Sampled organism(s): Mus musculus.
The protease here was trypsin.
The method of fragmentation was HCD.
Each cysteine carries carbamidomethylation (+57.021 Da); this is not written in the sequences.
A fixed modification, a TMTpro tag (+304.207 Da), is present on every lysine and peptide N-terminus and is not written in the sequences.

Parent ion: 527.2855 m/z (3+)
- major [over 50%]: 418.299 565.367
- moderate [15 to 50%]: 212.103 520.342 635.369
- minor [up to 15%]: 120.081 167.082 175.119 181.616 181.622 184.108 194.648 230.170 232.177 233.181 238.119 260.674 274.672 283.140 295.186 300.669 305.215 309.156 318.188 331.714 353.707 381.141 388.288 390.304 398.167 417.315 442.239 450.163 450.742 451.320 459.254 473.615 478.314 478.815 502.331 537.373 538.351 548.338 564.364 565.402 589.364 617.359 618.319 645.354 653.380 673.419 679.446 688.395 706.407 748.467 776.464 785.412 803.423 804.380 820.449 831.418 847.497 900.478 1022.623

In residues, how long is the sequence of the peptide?
A total of 8 residues.

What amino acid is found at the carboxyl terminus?
It is lysine (K).

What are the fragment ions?
y1 451.320; y2 618.319; y4 804.380; b1 418.299; b2 565.367; b4 776.464; b5 847.497; y2-H3PO4 520.342; y2-H3PO4++ 260.674; y3-H3PO4 635.369; y3-H3PO4++ 318.188; y4-H3PO4 706.407; y4-H3PO4++ 353.707; y5-H3PO4 820.449; y6-H3PO4++ 459.254; a1 390.304; a2 537.373; a4 748.467; PN-CO internal 184.108; PN internal 212.103; PNA internal 283.140; PNAD internal 398.167; immonium F 120.081; cleaved tag 305.215

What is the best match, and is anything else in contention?
LFPNADS(+79.97)K (99%)

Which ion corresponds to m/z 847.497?
The signal at m/z 847.497 is annotated b5: the first 5 residues (LFPNA), charge 1+.

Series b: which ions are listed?
b1, b2, b4 and b5.